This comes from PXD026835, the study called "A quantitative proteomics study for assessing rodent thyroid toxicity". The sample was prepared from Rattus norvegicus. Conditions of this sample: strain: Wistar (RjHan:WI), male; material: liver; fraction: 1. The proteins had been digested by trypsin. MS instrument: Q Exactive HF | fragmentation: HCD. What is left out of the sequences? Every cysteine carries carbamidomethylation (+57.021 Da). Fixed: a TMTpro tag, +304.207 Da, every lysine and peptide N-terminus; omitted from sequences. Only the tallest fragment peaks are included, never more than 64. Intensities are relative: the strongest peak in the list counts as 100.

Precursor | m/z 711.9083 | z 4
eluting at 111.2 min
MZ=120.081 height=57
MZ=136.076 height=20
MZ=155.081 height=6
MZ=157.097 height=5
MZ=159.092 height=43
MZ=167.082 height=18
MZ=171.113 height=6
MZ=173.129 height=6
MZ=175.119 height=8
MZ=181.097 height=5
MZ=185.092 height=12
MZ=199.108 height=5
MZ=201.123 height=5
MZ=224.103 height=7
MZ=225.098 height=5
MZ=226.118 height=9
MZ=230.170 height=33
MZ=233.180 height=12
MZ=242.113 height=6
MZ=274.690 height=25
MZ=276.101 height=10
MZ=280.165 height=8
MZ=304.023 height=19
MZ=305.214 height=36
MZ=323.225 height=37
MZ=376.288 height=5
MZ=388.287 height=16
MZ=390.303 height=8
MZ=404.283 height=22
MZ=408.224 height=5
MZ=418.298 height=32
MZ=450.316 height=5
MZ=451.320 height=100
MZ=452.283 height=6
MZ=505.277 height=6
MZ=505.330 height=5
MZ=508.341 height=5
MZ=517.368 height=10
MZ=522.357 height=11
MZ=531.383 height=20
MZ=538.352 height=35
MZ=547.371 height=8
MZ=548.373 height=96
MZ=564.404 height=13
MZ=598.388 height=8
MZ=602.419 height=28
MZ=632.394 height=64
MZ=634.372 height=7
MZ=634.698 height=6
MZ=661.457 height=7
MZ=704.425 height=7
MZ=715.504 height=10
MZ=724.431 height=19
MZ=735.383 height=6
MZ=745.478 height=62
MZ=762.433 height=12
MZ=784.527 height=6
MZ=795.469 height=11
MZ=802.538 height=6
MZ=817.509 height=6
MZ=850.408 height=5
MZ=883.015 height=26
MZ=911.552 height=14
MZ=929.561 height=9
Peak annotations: 224.103 internal-GPS-H2O | 226.118 internal-PAG | 242.113 internal-GPS | 274.690 y2++ | 305.214 whole tag | 376.288 a1 | 404.283 b1 | 451.320 y1 | 517.368 b2 | 548.373 y2 | 632.394 b3 | 661.457 y3 | 745.478 b4 | 911.552 b6-H2O | 929.561 b6
Leading candidate: VLDLPSLSSQDPAGPSLAMLPK
Estimated probability: 90%
Other candidates: none in contention
Mods: only the fixed ones; Chemical formula: C115[13C]14H216N26[15N]4O38S; Calculated mass: 2843.5964 Da; Precursor mass error: +2.7 ppm; Share of listed intensity explained: 42%; Bond coverage: 8 of 21; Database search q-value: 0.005; Precursor neutral mass: 2843.604 Da; Order taken from the database: P5-S6, L7-M19